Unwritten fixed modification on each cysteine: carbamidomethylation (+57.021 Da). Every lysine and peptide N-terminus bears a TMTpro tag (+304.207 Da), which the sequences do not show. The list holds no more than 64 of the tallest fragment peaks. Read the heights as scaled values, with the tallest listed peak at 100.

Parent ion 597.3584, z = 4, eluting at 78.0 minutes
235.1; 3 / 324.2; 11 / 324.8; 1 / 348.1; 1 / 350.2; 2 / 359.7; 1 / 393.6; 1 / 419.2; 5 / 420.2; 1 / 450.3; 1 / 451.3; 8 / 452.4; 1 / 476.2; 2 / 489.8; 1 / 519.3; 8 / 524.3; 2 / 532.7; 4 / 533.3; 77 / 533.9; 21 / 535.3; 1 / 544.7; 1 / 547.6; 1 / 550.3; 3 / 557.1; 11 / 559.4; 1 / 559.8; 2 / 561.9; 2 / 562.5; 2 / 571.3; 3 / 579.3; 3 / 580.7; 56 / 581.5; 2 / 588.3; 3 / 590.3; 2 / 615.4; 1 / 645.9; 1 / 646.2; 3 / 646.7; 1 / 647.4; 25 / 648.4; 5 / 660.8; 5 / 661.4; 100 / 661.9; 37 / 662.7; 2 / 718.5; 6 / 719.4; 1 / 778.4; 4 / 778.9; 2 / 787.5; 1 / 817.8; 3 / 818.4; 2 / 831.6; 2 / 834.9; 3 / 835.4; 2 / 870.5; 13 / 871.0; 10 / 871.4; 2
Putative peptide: YLELLNRDPHLAPVK - 99%
Modified residues: only the fixed ones
Chemical formula: C98[13C]14H182N24[15N]4O28
Calculated mass: 2385.4029 Da
Error: +0.6 ppm
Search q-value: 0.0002
Source protein: Endonuclease NucS (nucS, A0A291QGE5)
Location: 167-181
Protein's organism: Streptomyces formicae
Peak identities: 451.3 [y1]; 550.3 [y2]; 647.4 [y3]; 324.2 [y3²⁺]; 718.5 [y4]; 831.6 [y5]; 533.3 [y7²⁺]; 661.4 [b8²⁺]; 778.4 [b10²⁺]; 519.3 [b10³⁺]; 834.9 [b11²⁺]; 557.1 [b11³⁺]; 870.5 [b12²⁺]; 580.7 [b12³⁺]; 452.4 [y1 isotope]; 648.4 [y3 isotope]; 719.4 [y4 isotope]

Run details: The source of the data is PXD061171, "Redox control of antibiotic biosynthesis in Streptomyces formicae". Organism(s): Streptomyces formicae. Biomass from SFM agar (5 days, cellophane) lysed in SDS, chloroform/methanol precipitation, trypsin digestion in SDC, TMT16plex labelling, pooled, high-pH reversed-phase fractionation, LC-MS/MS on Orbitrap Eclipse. Recorded for this sample: material: whole-cell biomass; medium: SFM agar; time: 5 days growth. Digestion was done with trypsin. Acquired on Orbitrap Eclipse with CID. Fragment m/z values are accurate only to about 0.5.